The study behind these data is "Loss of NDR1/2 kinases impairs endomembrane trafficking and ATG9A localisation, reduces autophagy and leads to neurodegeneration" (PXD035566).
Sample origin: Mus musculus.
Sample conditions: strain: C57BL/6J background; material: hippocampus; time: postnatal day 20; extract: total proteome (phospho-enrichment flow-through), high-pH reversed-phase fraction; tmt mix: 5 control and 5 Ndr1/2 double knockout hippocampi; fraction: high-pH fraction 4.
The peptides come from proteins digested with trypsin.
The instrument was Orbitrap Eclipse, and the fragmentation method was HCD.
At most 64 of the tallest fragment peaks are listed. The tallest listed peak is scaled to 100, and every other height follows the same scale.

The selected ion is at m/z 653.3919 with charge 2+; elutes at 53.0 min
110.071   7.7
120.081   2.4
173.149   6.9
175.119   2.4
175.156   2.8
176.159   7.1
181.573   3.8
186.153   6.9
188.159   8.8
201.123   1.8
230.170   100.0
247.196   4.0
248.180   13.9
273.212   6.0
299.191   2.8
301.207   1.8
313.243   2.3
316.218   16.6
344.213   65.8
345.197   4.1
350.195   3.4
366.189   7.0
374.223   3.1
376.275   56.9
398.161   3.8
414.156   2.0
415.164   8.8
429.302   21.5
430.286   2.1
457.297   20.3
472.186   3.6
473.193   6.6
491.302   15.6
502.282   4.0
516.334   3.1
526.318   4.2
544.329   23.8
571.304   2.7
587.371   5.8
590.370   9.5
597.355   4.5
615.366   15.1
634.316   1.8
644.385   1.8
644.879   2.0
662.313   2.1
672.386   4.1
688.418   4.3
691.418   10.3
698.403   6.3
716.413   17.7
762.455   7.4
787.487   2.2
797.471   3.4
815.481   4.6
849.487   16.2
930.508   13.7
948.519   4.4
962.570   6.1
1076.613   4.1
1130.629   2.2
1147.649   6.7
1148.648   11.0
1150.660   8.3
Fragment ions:
* 201.12 = internal-IS
* 230.17 = intact tag
* 316.22 = a1
* 344.21 = b1
* 376.28 = y1
* 429.30 = a2
* 457.30 = b2
* 491.30 = y2
* 516.33 = a3
* 526.32 = b3-H2O
* 544.33 = b3
* 587.37 = a4
* 590.37 = y3
* 597.36 = b4-H2O
* 615.37 = b4
* 644.39 = precursor-H2O^2+
* 644.88 = precursor-NH3^2+
* 688.42 = a5
* 691.42 = y4
* 698.40 = b5-H2O
* 716.41 = b5
* 762.46 = y5
* 787.49 = a6
* 797.47 = b6-H2O
* 815.48 = b6
* 849.49 = y6
* 930.51 = b7
* 962.57 = y7
Peptide call: [TMT6plex]-NISATVDK[TMT6plex] (high, 99%)
Modified residues: a TMT 6/10/11-plex tag on the N-terminus and a TMT 6/10/11-plex tag on K8
Mass error: -1.0 ppm
Matched intensity: 72%
Bond coverage: 7 of 7
Protein: Exocyst complex component 6B (Exoc6b, A6H5Z3)
Protein positions: 125-132
Organism: Mus musculus
Neutral mass: 1304.769 Da
Residues whose order the peaks leave open: none